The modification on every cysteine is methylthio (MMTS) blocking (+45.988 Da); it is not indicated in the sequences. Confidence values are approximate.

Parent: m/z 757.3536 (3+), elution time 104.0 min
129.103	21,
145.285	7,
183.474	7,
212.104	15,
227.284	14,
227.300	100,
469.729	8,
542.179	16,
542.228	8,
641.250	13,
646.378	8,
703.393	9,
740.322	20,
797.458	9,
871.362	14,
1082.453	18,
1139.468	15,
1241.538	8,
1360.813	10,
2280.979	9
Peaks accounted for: y1-H2O at 129.103, y4 at 542.179, y5 at 641.250, b5 at 646.378, b6 at 703.393, y6 at 740.322, y7 at 871.362, y9 at 1082.453, y10 at 1139.468
Best hit: KIWAFGPETTGPNMVVDMCK (90%)
Molecular formula: C100H156N24O28S4
Theoretical neutral mass: 2269.0404 Da
Cleavages seen: 8 of 19
Taxon: Arabidopsis thaliana
Order taken from the database: K1-F5, P7-T10, P12-N13, D17-K20

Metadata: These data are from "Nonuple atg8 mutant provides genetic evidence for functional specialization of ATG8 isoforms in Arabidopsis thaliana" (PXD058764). The analysed material came from Arabidopsis thaliana. The sample: strain: Col-0; material: seedlings, 7-day-old; extract: streptavidin pull-down of biotinylated proteins, on-bead trypsin digest. The proteins had been digested by trypsin. The peptide ions were fragmented by HCD; the mass spectrometer was Orbitrap Exploris 480.